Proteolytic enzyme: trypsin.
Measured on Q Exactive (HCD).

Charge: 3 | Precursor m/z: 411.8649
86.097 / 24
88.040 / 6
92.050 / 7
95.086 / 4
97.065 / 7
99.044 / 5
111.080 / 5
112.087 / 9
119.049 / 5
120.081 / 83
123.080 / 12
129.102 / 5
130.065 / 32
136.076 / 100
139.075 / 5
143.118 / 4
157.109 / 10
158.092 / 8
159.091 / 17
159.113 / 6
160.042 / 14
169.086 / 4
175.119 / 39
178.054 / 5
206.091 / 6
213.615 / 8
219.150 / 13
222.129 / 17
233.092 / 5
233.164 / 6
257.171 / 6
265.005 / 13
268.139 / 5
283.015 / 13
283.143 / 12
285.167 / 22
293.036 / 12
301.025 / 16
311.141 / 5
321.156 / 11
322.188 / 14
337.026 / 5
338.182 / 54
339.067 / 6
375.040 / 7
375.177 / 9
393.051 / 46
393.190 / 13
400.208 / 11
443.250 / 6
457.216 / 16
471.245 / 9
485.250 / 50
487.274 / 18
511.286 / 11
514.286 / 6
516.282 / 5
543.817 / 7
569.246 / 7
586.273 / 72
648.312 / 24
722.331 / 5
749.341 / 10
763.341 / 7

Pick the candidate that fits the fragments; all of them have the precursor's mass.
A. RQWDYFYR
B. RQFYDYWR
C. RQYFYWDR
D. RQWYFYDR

Option A.

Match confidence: almost certain
Marked peaks:
imm D: 88.040
imm R-NH3: 112.087
imm F: 120.081
imm Y: 136.076
y1-H2O: 157.109
y1-NH3: 158.092
imm W: 159.091
y1: 175.119
a2: 257.171
b2-NH3: 268.139
internal YF-CO: 283.143
b2: 285.167
internal YF: 311.141
y2-NH3: 321.156
y2: 338.182
a3: 443.250
b3: 471.245
y3: 485.250
b4-NH3: 569.246
b4: 586.273
y4: 648.312
b5: 749.341
y5: 763.341